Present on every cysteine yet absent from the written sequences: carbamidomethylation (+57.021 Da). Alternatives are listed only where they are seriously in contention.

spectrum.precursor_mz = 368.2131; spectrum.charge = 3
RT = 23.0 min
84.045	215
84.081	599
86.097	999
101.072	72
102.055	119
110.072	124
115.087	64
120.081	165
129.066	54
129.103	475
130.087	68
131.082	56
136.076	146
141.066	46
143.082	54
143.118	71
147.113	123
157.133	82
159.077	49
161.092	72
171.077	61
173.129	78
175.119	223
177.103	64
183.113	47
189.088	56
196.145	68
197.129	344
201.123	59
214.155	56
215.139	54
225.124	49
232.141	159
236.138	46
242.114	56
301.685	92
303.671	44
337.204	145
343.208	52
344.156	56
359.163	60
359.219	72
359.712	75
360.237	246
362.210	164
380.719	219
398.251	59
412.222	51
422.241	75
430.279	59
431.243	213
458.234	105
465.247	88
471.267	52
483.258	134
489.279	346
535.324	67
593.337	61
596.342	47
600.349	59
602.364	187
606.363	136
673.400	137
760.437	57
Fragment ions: 175.119 = y1+, 232.141 = y2+, 360.237 = y3+, 489.279 = y4+, 602.364 = y5+, 301.685 = y5++, 673.400 = y6+, 337.204 = y6++, 760.437 = y7+, 380.719 = y7++, 431.243 = y8++, 343.208 = y3-NH3+, 471.267 = y4-H2O+, 236.138 = y4-H2O++, 422.241 = y8-H2O++, 225.124 = b2-NH3+, 412.222 = b4-H2O+, 483.258 = b5-H2O+, 596.342 = b6-H2O+, 101.072 = a1+, 214.155 = a2+, 362.210 = precursor-H2O+++, 131.082 = internal SA-CO, 141.066 = internal SA-H2O, 159.077 = internal SA, 161.092 = internal TS-CO, 171.077 = internal TS-H2O, 189.088 = internal TS, 197.129 = internal LT-H2O, 215.139 = internal LT, 84.045 = imm E-H2O, 84.081 = imm K-NH3, 86.097 = imm L/I, 102.055 = imm E
Peptide matches:
  QLTSALEKGR (secure, 99%)
PTMs: none | Monoisotopic mass: 1101.6142 Da | Matched intensity: 67% | Bonds covered: 8 of 9 | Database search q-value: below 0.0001 | Measured neutral mass: 1101.617 Da | Residues the ladder does not order: Q1-L2

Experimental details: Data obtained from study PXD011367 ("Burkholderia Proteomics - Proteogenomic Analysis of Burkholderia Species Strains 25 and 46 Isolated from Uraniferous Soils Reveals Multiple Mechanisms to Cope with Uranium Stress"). Organism: Burkholderia sp. H5.7(2011). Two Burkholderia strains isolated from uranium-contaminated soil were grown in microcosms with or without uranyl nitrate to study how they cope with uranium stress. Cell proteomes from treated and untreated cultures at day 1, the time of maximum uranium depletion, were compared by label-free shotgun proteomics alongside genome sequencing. Sample details: strain: SRS-46; genome: SAMN08567954; material: cells; treatment: uranyl nitrate; dose: 1000 µM uranium; time: 1 day; medium: 4 M medium with 0.04% yeast extract. Digest: trypsin. Tandem mass spectra were obtained on Q Exactive.